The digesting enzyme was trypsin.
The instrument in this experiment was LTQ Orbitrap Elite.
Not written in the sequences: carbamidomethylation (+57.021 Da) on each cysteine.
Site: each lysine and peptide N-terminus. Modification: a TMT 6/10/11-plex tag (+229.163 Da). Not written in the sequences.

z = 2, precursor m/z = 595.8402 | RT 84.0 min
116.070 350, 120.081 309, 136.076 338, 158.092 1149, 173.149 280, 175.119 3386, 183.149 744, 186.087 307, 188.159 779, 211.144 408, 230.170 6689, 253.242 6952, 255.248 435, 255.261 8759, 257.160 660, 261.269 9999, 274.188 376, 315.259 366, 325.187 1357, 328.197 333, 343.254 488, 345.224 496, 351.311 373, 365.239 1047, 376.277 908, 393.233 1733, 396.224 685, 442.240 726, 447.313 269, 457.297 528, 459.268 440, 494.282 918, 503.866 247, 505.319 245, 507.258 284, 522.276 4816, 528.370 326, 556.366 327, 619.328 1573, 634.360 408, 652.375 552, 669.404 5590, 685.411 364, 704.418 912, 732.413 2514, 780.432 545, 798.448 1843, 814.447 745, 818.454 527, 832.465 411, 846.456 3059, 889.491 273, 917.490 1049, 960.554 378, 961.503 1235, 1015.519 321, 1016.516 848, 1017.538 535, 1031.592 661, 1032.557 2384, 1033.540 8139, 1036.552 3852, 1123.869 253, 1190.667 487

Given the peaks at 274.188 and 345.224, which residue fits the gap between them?
Peak-to-peak difference 71.036; matches alanine (A), residue mass 71.037.

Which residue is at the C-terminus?
Residue: arginine (R).

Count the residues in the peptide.
8 residues long.

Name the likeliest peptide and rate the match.
YEPINAVR
Posterior probability: 0.99

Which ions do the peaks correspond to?
175.119 (y1 +R), 274.188 (y2 +V), 345.224 (y3 +A), 459.268 (y4 +N), 669.404 (y6 +PI), 798.448 (y7 +E), 393.233 (b1 +Y), 522.276 (b2 +E), 619.328 (b3 +P), 732.413 (b4 +I), 846.456 (b5 +N), 917.490 (b6 +A), 158.092 (y1-NH3), 257.160 (y2-NH3), 328.197 (y3-NH3), 442.240 (y4-NH3), 652.375 (y6-NH3), 780.432 (y7-H2O), 365.239 (a1), 494.282 (a2), 704.418 (a4), 1190.667 (prec), 325.187 (int. PIN), 396.224 (int. PINA), 136.076 (imm. Y), 230.170 (intact tag)